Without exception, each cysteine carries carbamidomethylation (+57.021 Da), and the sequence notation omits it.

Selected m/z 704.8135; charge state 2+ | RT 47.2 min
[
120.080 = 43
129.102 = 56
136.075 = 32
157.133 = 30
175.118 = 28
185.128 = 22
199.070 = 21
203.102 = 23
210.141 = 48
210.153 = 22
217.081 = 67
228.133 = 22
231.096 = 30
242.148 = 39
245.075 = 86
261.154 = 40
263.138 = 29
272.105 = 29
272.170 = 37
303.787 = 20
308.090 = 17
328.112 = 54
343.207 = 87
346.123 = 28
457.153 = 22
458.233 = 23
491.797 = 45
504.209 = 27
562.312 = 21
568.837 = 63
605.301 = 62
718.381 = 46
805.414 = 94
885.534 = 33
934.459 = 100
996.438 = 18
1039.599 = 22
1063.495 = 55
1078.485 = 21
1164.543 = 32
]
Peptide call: DETEESLFDAPR (confident)
Modified residues: none | Molecular formula: C59H89N15O25 | Precursor error: -2.1 ppm | Explained intensity: 58% | Backbone bonds with an ion: 10 of 11 | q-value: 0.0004 | Residues the ladder does not order: D1-E2
Peak identities:
- y8+, 934.459
- y7+, 805.414
- y3+, 343.207
- b2+, 245.075
- a2+, 217.081
- y5+, 605.301
- y9+, 1063.495
- b3-H2O+, 328.112
- y6+, 718.381
- immonium F, 120.080
- y2+, 272.170
- y10+, 1164.543
- int ET, 231.096
- y1+, 175.118
- b3+, 346.123
- int ET-CO, 203.102
- y4+, 458.233
- b4-H2O+, 457.153

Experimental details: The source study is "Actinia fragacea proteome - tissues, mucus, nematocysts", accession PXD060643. This sample is of Actinia fragacea origin. The sample: extract: SDT buffer protein extract, trypsin digest. Digest: trypsin. These are HCD spectra acquired on Q Exactive HF.